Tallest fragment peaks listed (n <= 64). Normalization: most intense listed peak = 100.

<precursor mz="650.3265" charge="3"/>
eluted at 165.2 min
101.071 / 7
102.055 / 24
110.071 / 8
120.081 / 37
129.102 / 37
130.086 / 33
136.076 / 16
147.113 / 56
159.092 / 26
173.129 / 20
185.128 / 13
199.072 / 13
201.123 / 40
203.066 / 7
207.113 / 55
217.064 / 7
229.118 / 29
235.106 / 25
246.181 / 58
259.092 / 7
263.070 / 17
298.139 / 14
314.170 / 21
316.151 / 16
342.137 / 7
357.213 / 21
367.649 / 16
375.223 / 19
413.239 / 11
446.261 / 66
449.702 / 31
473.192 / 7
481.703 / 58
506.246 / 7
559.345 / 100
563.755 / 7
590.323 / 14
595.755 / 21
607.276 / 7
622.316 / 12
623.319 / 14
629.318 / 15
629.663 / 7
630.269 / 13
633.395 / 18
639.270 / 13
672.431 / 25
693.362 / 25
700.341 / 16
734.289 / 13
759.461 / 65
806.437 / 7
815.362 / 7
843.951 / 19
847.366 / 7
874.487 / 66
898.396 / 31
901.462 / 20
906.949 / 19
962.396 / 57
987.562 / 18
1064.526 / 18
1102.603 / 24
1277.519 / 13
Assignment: M[+15.9949]DNNRSLDLDSIIAEVK
How sure: 99%
PTMs: oxidation on M1
Theoretical neutral mass: 1947.9572 Da
Mass error: +0.3 ppm
Backbone bonds with an ion: 13 of 16
Protein: Keratin, type II cytoskeletal 1 (KRT1, P04264)
Location: 339-355
Protein's organism: Homo sapiens
Observed mass: 1947.958 Da
Stretches of unproven order: N3-S6
Assignments:
  102.055 imm E
  129.102 y1-H2O+
  130.086 y1-NH3+
  147.113 y1+
  173.129 internal SL-CO
  185.128 internal IA
  199.072 b2-CH4SO+
  201.123 internal SL
  203.066 internal DS
  229.118 internal LD
  246.181 y2+
  263.070 b2+
  298.139 internal SLD-H2O
  314.170 internal IAE
  316.151 internal SLD
  357.213 y3-H2O+
  367.649 b6++
  375.223 y3+
  413.239 internal IAEV
  446.261 y4+
  473.192 b8-NH3++
  481.703 b8++
  559.345 y5+
  595.755 b10++
  630.269 b11-H2O++
  639.270 b11++
  672.431 y6+
  734.289 b6+
  759.461 y7+
  843.951 y15++
  847.366 b7+
  874.487 y8+
  898.396 b8-CH4SO+
  901.462 y16++
  962.396 b8+
  987.562 y9+
  1102.603 y10+
  1277.519 b11+

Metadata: Source species: Homo sapiens. Recorded for this sample: method: Q Exactive, LC-MS/MS. MS2 fragmentation method: HCD.